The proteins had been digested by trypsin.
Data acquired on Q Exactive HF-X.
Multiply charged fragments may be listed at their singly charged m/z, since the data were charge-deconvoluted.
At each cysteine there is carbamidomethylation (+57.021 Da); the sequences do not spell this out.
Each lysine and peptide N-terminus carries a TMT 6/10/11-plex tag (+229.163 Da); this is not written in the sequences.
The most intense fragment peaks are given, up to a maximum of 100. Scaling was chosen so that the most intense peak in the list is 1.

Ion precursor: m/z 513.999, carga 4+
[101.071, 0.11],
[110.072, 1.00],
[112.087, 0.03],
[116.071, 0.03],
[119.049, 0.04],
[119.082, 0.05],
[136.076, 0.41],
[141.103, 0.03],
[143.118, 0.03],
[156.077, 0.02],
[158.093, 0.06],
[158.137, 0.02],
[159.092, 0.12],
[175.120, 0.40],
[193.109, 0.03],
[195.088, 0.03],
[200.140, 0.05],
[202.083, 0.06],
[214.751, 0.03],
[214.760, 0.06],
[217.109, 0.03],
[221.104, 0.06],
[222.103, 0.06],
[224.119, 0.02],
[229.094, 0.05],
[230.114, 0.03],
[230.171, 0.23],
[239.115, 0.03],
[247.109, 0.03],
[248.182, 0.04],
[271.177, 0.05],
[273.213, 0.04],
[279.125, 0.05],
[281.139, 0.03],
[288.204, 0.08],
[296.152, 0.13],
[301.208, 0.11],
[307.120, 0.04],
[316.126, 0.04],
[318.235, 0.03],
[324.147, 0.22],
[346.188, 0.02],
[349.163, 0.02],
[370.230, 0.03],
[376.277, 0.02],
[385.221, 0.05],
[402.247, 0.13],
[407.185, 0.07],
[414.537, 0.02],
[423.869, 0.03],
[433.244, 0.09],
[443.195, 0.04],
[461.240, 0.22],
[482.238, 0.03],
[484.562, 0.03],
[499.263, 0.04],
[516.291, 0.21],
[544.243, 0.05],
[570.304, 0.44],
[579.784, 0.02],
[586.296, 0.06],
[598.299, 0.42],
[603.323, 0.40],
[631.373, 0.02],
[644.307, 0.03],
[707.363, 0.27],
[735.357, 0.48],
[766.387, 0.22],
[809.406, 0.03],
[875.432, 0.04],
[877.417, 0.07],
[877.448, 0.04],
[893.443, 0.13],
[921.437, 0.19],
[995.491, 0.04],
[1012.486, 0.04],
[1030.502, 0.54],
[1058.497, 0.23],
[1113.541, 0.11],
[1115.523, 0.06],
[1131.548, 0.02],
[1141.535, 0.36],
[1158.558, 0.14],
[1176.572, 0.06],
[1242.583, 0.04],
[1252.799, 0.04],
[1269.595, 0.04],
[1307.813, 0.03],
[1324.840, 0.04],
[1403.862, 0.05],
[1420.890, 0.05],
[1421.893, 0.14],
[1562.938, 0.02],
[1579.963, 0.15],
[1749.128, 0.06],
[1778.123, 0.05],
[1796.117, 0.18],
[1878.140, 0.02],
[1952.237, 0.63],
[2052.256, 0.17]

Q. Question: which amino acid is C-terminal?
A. Arginine, written R.

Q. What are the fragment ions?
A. y1 = 175.12, y2 = 288.20, y3 = 402.25, y4 = 516.29, y5 = 603.32, y6 = 766.39, y8 = 995.49, b1 = 301.21, b2 = 461.24, b3 = 598.30, b4 = 735.36, b5 = 921.44, b6 = 1058.50, b8^2+ = 644.31, y1-17 = 158.09, y2-17 = 271.18, y3-17 = 385.22, y4-17 = 499.26, y5-17 = 586.30, y7-17 = 877.42, y9-17 = 1115.52, b7-18 = 1141.54, b8-18 = 1269.60, a1 = 273.21, a2 = 433.24, a3 = 570.30, a4 = 707.36, a5 = 893.44, a6 = 1030.50, internal SN = 202.08, internal HT-18 = 221.10, internal NN = 229.09, internal TQ = 230.11, internal HT = 239.12, internal HW-28 = 296.15, internal SNN = 316.13, internal HW = 324.15, immonium Q = 101.07, immonium H = 110.07, immonium R-17 = 112.09, immonium Y = 136.08, immonium W = 159.09, intact tag = 230.17

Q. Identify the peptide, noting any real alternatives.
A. ACHHWHTQYSNNIR
ID confidence: almost certain, 99%
Also possible: none